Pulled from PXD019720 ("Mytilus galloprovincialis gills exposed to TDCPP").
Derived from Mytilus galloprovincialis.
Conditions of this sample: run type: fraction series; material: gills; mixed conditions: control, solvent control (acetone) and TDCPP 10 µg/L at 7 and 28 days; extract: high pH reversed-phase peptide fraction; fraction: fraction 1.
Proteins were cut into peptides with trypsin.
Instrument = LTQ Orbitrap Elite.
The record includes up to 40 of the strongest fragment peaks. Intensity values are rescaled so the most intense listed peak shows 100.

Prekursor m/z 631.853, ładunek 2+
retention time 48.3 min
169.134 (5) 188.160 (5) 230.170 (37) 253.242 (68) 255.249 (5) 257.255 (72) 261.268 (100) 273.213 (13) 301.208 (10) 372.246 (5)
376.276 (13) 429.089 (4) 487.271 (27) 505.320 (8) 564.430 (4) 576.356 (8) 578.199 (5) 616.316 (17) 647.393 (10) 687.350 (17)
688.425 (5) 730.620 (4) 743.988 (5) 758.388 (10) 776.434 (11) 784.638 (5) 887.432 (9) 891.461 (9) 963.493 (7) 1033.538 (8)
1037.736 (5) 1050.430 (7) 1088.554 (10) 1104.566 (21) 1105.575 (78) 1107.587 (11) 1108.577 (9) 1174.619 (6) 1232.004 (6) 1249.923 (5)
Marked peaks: y_1 +K(tmt) (376.276) | y_2 +E (505.320) | y_3 +A (576.356) | y_4 +A (647.393) | y_5 +E (776.434) | y_6 +D (891.461) | b_1 +(tmt)-A (301.208) | b_2 +A (372.246) | b_3 +D (487.271) | b_4 +E (616.316) | b_5 +A (687.350) | b_6 +A (758.388) | b_7 +E (887.432) | a_1 (273.213) | tag ion (230.170)
Assignment: (tmt)-AADEAAEK(tmt) (confidence 0.99)
Elemental formula: C48[13C]8H93N11[15N]2O19
Theoretical neutral mass: 1261.6920 Da
Explained intensity: 31%
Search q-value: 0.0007
Stretches of unproven order: none